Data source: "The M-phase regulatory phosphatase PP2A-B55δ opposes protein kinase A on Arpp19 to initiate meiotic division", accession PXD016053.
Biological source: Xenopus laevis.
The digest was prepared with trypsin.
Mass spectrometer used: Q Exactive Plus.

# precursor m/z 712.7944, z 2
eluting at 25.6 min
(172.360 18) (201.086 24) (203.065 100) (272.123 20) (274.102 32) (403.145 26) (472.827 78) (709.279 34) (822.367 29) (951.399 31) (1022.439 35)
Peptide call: SDAEAEIDMDNSK
Est. probability: 99%
Mods: none | Molecular formula: C55H89N15O27S | Calculated monoisotopic mass: 1423.5773 Da | Observed mass: 1423.574 Da | Order taken from the database: S1-D2, D8-K13
Assignments:
709.279: y6+
822.367: y7+
951.399: y8+
1022.439: y9+
203.065: b2+
274.102: b3+
403.145: b4+
201.086: AE internal
272.123: AEA internal